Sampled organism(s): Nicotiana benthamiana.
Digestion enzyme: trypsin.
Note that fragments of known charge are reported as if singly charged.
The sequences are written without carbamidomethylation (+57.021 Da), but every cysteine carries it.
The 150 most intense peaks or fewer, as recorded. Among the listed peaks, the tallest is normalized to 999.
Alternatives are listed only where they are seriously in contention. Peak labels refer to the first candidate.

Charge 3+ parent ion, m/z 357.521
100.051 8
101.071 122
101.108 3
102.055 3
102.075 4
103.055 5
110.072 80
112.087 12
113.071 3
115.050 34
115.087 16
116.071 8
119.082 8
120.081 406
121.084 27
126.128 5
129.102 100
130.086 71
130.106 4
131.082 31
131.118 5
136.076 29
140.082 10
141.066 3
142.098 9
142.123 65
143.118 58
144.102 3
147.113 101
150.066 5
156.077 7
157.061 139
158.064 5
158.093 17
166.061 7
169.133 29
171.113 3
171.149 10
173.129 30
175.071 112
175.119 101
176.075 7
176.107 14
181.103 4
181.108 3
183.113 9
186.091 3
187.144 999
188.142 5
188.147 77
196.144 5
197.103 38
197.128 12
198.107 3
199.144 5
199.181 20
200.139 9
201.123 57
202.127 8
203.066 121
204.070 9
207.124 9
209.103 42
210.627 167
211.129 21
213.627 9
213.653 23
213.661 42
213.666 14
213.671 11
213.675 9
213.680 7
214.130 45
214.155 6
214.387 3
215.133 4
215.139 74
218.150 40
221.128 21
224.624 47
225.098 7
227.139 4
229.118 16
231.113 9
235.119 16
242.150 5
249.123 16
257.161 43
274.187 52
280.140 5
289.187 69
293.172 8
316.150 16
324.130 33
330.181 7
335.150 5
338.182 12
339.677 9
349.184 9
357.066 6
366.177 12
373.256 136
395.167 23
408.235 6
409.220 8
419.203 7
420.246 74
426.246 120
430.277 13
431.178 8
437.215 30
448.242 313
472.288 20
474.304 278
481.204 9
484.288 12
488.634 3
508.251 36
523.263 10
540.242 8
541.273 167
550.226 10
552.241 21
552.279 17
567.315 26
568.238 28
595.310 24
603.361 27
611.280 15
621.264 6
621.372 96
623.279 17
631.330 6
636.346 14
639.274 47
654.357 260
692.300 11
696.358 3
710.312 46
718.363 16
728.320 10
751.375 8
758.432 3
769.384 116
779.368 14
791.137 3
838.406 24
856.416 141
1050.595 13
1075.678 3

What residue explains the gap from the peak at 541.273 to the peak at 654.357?
A difference of 113.084 is observed; it matches leucine or isoleucine (L/I), residue mass 113.084.

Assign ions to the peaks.
| m/z | ion |
|---|---|
| 101.11 | Imm-K |
| 110.07 | Imm-H |
| 129.10 | y1-H2O |
| 130.09 | y1-NH3 |
| 130.11 | y1-H2O M+1 |
| 147.11 | y1 |
| 175.07 | internal SD-CO |
| 176.08 | internal SD-CO M+1 |
| 181.11 | internal HA-CO |
| 187.14 | a2 |
| 188.15 | a2 M+1 |
| 197.13 | b2-H2O |
| 200.14 | y2-H2O |
| 201.12 | y2-NH3 |
| 202.13 | y2-NH3 M+1 |
| 203.07 | internal SD |
| 204.07 | internal SD M+1 |
| 209.10 | internal HA |
| 213.63 | y4++ |
| 215.14 | b2 |
| 218.15 | y2 |
| 229.12 | internal DL |
| 280.14 | internal HAA |
| 289.19 | y3 |
| 316.15 | internal ISD |
| 324.13 | internal DHA |
| 366.18 | internal LDH |
| 395.17 | internal DHAA |
| 408.24 | y4-H2O |
| 409.22 | y4-NH3 |
| 426.25 | y4 |
| 431.18 | internal SDLD |
| 437.22 | internal LDHA |
| 481.20 | internal DLDH |
| 523.26 | y5-H2O |
| 541.27 | y5 |
| 636.35 | y6-H2O |
| 654.36 | y6 |
| 751.38 | y7-H2O |
| 769.38 | y7 |
| 838.41 | y8-H2O |
| 856.42 | y8 |

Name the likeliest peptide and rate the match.
1) TISDLDHAAK, 99%

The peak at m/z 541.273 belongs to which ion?
At m/z 541.273 the ion is y5, which denotes the last 5 residues (DHAAK), charge 1+.

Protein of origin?
16 kDa subunit of oxygen evolving system of photosystem II (LOC104238927, A0A1U7XQ53, Nicotiana sylvestris), residues 193 to 202 (other genes whose proteins hold it: 3).

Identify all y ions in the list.
y1, y2, y3, y4, y5, y6, y7 and y8.